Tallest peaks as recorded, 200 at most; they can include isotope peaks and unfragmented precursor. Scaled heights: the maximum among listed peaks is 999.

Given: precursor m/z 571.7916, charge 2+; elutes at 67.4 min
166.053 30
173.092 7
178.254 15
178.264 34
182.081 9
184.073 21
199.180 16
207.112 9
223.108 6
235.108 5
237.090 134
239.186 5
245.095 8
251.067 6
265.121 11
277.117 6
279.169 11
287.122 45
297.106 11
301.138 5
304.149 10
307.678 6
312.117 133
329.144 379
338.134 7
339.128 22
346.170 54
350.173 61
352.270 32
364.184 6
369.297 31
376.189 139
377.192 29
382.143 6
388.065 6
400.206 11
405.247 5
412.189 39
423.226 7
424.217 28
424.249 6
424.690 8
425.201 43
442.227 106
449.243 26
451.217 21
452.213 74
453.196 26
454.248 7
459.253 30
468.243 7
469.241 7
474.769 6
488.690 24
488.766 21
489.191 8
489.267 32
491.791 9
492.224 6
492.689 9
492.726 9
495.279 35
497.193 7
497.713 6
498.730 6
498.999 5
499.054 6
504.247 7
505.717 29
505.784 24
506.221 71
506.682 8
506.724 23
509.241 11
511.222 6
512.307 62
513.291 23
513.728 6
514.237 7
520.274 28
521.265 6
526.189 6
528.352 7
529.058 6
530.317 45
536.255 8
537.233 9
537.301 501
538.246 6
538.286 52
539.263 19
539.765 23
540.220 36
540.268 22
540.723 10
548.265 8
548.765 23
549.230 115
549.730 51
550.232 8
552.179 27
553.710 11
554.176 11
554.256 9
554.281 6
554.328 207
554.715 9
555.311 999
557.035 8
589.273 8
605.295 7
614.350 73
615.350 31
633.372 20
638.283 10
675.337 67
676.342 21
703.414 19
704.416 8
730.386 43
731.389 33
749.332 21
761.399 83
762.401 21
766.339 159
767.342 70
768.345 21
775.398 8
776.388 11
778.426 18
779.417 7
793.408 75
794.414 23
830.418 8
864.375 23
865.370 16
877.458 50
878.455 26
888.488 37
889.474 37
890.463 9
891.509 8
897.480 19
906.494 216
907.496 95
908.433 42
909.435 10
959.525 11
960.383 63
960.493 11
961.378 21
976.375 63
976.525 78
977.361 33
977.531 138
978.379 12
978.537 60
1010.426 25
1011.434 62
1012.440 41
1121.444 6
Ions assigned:
166.053 → y1 +M(+15.99)
237.090 → y2 +A
350.173 → y3 +I
449.243 → y4 +V
675.337 → y6 +PE
468.243 → b4
793.408 → b7 +PEV
906.494 → b8 +I
977.531 → b9 +A
173.092 → y2-CH4SO
338.134 → b3-NH3
451.217 → b4-NH3
775.398 → b7-H2O
776.388 → b7-NH3
888.488 → b8-H2O
959.525 → b9-H2O
676.342 → y6 iso1
794.414 → b7 iso1
907.496 → b8 iso1
978.537 → b9 iso1
Best hit: QPELPEVIAM(+15.99) (secure)
Mods: oxidation on M10; Calculated mass: 1141.5689 Da; Matched intensity: 16%; Bond coverage: 5 of 9; Order not fixed by the main ion series: Q1-L4, P5-E6
Further peaks fit a co-eluting peptide: AYM(+15.99)PHTFFI, 2+, precursor 571.77. Ions: b2 235.108, y2 279.169, b3 382.143, y6 761.399, b7 864.375, y7 908.433, b8 1011.434

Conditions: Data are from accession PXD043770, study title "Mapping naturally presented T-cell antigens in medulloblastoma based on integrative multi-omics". Source species: Homo sapiens. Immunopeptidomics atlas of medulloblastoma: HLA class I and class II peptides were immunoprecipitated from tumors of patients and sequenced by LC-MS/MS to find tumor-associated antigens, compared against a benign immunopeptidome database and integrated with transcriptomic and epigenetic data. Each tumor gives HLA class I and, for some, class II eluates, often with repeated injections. Experimental condition: material: brain tumor tissue; clinical group: medulloblastoma; extract: HLA class I immunoprecipitation (W6/32). The analysis was done without digesting the sample with a protease. MS2 spectra: CID, acquired on Orbitrap Fusion Lumos.